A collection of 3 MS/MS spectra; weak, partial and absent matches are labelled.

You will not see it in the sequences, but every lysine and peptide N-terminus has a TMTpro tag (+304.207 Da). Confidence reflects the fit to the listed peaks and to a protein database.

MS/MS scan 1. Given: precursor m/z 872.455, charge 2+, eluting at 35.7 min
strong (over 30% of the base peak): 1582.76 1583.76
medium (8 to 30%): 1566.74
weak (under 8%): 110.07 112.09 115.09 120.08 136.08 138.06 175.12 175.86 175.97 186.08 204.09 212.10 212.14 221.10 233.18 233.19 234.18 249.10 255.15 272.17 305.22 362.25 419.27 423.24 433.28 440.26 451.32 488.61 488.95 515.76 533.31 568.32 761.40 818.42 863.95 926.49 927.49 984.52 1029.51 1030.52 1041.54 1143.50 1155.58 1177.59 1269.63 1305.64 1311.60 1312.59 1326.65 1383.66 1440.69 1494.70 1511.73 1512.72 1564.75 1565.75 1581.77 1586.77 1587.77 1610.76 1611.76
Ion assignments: [(175.12, "y1 +R"), (272.17, "y2 +P"), (440.26, "y4 +PA"), (568.32, "y5 +Q"), (926.49, "y9"), (362.25, "b1 +G"), (419.27, "b2 +G"), (533.31, "b4 +GG"), (761.40, "b8"), (818.42, "b9 +G"), (1029.51, "b12 +PGG"), (255.15, "y2-NH3"), (423.24, "y4-NH3"), (1383.66, "b15-H2O"), (863.95, "precursor-NH3²⁺"), (112.09, "immonium R-NH3"), (120.08, "immonium F"), (927.49, "y9 13C"), (1030.52, "b12 13C")]
Proposed peptide: GGGGGGGGGPGGFQPAPR, 90%
Species: Mus musculus
Residues the ladder does not order: P10-G12, P15-A16

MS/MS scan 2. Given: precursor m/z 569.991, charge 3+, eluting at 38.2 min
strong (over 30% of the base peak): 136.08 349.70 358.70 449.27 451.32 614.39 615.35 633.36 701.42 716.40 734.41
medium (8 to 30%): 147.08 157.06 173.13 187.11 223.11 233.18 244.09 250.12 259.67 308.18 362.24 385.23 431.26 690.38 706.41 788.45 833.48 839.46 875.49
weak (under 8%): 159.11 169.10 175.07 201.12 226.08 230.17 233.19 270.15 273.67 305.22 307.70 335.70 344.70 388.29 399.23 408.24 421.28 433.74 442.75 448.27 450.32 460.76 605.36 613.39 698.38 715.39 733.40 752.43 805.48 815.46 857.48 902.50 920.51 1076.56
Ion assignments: [(451.32, "y1 +K"), (614.39, "y2 +Y"), (307.70, "y2²⁺"), (701.42, "y3 +S"), (788.45, "y4 +S"), (875.49, "y5 +S"), (362.24, "b1 +G"), (449.27, "b2 +S"), (633.36, "b4 +PS"), (734.41, "b5 +T"), (833.48, "b6 +V"), (920.51, "b7 +S"), (857.48, "y5-H2O"), (431.26, "b2-H2O"), (615.35, "b4-H2O"), (716.40, "b5-H2O"), (815.46, "b6-H2O"), (902.50, "b7-H2O"), (1076.56, "b9-H2O"), (421.28, "a2"), (605.36, "a4"), (706.41, "a5"), (805.48, "a6"), (147.08, "int. SS-CO"), (157.06, "int. SS-H2O"), (159.11, "int. VS-CO"), (169.10, "int. VS-H2O"), (173.13, "int. TV-CO"), (175.07, "int. SS"), (187.11, "int. VS"), (201.12, "int. TV"), (136.08, "immonium Y"), (305.22, "intact tag")]
Proposed peptide: GSPSTVSSSYK, 99%
Species: Mus musculus
Residues the ladder does not order: P3-S4

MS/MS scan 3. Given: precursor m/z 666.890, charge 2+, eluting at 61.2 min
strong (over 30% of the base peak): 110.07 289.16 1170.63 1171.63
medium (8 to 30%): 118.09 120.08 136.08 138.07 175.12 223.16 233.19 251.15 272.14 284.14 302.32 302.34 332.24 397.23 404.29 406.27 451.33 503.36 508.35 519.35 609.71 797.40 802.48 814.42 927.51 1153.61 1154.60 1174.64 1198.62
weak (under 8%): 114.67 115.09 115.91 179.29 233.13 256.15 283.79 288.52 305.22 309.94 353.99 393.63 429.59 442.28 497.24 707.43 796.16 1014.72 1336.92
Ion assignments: [(175.12, "y1 +R"), (289.16, "y2 +N"), (814.42, "y6"), (927.51, "y7 +I"), (406.27, "b1 +T"), (519.35, "b2 +I"), (802.48, "b4 +PW"), (272.14, "y2-NH3"), (797.40, "y6-NH3"), (397.23, "int. IPW")]
Proposed peptide: TIPWLENR, 75%

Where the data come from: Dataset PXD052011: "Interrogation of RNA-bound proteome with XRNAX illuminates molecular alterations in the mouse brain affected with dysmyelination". The sample originates from Mus musculus. Sample conditions: material: whole brain. Proteolytic enzyme: trypsin. MS2 spectra: HCD, acquired on Q Exactive HF-X.